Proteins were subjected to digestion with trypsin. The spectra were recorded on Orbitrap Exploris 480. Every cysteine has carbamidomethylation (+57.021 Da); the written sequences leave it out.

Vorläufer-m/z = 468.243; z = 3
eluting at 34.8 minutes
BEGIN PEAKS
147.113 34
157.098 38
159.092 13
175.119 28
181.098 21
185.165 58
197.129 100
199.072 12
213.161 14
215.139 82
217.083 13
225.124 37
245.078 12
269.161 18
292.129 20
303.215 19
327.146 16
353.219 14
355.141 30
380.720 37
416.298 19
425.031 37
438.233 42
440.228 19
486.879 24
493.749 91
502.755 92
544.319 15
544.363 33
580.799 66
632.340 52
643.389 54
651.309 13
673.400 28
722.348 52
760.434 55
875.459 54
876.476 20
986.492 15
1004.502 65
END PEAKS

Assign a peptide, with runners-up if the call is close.
ELGVEDSEQLRK
P(correct): 0.99
Competing matches: nothing close

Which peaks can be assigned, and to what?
{"y8²⁺": 502.76, "y8-H2O²⁺": 493.75, "a2": 215.14, "y10²⁺": 580.80, "y8": 1004.50, "y6": 760.43, "y7": 875.46, "y7²⁺": 438.23, "int. GV": 157.10, "y6²⁺": 380.72, "b2-H2O": 225.12, "y1": 147.11, "y4": 544.36, "y5": 673.40, "y2": 303.22, "y3": 416.30, "y8-H2O": 986.49, "int. SE": 217.08, "int. ED": 245.08, "int. SE-H2O": 199.07}

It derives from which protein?
EF-hand domain-containing protein (CHLRE_01g016300v5, A0A2K3E5V6), residues 76 to 87.

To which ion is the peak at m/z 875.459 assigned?
The peak at m/z 875.459 is assigned to y7, which represents the last 7 residues (DSEQLRK), charge 1+.

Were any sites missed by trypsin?
Yes: after R11 (1 in all).

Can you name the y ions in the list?
y1, y2, y3, y4, y5, y6, y7, y8 and y10.